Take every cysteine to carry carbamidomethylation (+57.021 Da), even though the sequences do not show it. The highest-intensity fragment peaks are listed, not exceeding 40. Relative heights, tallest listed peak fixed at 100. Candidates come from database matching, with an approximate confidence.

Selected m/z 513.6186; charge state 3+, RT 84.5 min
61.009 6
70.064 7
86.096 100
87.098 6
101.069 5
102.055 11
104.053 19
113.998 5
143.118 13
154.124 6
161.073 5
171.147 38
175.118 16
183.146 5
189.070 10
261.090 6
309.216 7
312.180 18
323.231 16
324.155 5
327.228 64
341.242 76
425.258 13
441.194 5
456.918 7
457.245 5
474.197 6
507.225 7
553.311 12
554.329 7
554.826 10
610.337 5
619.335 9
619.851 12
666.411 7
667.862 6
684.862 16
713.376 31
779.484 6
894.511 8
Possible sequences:
  LGMETLDLLQIHR [99%]
Share of listed intensity explained: 53%; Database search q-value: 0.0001; Source protein: Aldo/keto reductase (HFX_1244, I3R3Z7); Residues: 115-127; Organism: Haloferax mediterranei; Residues the ladder does not order: T5-L6
Matched peaks: 86.096 -> imm(L/I), 87.098 -> imm(L/I) isotope, 101.069 -> imm(Q), 102.055 -> imm(E), 104.053 -> imm(M), 143.118 -> a2, 161.073 -> internal-GM-CO, 175.118 -> y1, 189.070 -> internal-GM, 261.090 -> internal-ME, 312.180 -> y2, 425.258 -> y3, 553.311 -> y4, 554.826 -> y9++, 610.337 -> y10-H2O++, 619.335 -> y10++, 666.411 -> y5, 684.862 -> y11++, 713.376 -> y12++, 779.484 -> y6, 894.511 -> y7

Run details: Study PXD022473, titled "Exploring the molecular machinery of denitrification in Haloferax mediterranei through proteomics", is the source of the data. This one is from Haloferax mediterranei ATCC 33500. Experimental condition: strain: R-4 (ATCC 33500); material: membrane fraction (detergent micelles); genotype: wild type; treatment: anaerobic with 50 mM nitrate (denitrifying); time: 6 days anaerobic incubation; medium: 20% salt water with 0.5% yeast extract; extract: Triton X-100 solubilised membrane proteins; method: reversed-phase peptide LC, positive ESI QTOF, Auto MS/MS. Digestion was done with trypsin. Frag. method: CID.